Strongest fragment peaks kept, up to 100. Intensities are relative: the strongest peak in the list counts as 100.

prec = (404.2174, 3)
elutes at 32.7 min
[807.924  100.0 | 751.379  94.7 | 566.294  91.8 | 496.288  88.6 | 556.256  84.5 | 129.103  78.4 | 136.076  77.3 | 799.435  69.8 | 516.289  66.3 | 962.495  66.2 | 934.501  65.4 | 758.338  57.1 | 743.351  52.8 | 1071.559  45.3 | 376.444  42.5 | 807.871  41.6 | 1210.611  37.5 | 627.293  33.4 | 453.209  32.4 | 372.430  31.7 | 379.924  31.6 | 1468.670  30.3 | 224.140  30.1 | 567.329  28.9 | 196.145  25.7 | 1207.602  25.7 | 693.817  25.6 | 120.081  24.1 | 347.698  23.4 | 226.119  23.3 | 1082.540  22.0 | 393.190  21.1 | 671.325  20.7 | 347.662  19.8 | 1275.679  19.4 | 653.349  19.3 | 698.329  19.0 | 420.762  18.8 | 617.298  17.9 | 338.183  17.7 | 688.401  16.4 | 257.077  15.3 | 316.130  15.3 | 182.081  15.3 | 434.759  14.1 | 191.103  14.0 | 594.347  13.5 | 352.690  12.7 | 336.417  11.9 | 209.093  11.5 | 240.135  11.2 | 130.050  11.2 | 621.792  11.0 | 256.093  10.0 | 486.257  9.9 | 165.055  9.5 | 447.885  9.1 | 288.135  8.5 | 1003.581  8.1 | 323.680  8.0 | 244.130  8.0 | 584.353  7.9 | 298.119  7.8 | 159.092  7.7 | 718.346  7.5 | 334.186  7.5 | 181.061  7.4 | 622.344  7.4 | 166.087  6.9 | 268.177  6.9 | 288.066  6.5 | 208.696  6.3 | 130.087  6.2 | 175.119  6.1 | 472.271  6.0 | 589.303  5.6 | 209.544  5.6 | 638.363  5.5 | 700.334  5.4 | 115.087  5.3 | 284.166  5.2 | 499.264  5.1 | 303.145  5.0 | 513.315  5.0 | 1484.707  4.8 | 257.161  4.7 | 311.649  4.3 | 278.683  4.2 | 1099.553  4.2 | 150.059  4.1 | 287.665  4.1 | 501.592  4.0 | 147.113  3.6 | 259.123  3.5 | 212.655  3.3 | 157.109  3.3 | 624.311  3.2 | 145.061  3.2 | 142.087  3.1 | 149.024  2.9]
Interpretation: KRLDAAYRSM
How sure: 99%
Modifications: none | Chemical formula: C51H87N17O15S | Calculated monoisotopic mass: 1209.6288 Da | Intensity explained: 19% | Backbone bonds with an ion: 6 of 9 | Measured neutral mass: 1209.630 Da
Peak identities:
496.288: b4-17
556.256: y4
136.076: imm(Y)
627.293: y5
567.329: b5-17
1082.540: y9
393.190: y3
698.329: y6
584.353: b5
268.177: b2-17
638.363: b6-17
284.166: b5-17^2+
513.315: b4
257.161: b4^2+
150.059: y1
Probably mixed in: RRFNPQYHNNRL [z=4] - y4 516.289, y5 653.349, b6 799.435, b7 962.495, b8 1099.553

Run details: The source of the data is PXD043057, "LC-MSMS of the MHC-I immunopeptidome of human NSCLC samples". Species sampled: Homo sapiens. Conditions of this sample: material: lung tumor tissue; clinical group: non-small cell lung carcinoma; extract: MHC class I immunoprecipitation (W6/32), eluted peptides. Digestion: none; peptides measured without protease treatment. Source instrument: orbitrap.